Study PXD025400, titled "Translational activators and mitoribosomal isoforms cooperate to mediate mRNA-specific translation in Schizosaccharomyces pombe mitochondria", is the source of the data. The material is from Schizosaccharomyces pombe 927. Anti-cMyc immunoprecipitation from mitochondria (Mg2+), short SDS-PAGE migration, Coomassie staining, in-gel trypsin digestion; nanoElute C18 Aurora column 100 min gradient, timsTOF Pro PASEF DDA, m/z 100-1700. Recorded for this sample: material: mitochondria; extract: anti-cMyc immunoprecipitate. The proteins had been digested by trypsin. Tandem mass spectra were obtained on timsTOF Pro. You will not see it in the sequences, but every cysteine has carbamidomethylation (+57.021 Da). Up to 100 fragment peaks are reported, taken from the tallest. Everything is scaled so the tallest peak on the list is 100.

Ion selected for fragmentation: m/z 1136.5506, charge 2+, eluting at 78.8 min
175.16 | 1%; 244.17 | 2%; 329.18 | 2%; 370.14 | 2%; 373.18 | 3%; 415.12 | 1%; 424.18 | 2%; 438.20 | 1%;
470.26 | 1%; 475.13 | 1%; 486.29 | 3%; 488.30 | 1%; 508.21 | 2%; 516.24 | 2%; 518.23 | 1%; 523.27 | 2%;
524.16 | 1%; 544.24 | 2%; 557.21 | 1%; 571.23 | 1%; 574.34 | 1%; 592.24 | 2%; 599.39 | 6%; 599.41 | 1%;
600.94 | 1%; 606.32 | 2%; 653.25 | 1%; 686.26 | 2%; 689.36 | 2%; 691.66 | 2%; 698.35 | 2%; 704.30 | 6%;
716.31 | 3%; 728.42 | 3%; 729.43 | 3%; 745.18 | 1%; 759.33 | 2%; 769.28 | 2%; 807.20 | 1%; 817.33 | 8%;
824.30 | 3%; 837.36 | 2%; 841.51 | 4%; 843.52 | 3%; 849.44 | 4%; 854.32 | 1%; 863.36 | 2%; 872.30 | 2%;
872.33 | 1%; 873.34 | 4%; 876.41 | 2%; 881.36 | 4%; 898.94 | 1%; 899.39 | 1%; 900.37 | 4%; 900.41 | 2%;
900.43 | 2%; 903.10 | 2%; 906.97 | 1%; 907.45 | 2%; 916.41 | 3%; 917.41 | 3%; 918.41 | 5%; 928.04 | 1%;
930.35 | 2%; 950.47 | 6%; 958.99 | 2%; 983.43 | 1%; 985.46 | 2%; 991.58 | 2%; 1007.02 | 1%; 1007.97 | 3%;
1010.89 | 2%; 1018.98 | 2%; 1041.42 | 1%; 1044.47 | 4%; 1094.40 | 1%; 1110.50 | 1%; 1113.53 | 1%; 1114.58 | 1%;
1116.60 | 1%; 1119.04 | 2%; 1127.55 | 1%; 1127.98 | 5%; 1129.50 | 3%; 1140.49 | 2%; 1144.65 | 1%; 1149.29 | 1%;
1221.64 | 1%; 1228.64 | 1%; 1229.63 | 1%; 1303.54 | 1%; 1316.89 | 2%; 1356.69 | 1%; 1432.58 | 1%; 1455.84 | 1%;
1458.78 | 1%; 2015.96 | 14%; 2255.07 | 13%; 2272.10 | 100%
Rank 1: DGSLSDQNVQNGSELELELPK (confident)
Mods: none
Monoisotopic mass: 2271.0866 Da
Share of listed intensity explained: 48%
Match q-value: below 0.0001
From protein: BAG family molecular chaperone regulator 1B (bag102, O59739)
Residues: 94-114
Species: Schizosaccharomyces pombe
Stretches of unproven order: D1-S3, S5-D6, Q7-N8, G12-E14, E18-L19, P20-K21
Interpreted peaks:
y2: 244.17
b4: 373.18
y4: 486.29
b6-H2O: 557.21
y5: 599.39
y11-NH3++: 606.32
b7-NH3: 686.26
y6: 728.42
b8: 817.33
y7: 841.51
y15++: 849.44
b9-NH3: 899.39
b9: 916.41
b9 isotope: 917.41
y17++: 950.47
y18++: 1007.02
b10: 1044.47
y10: 1114.58
prec-H2O++: 1127.55
b11-H2O: 1140.49
y11: 1228.64
y12: 1356.69
prec: 2272.10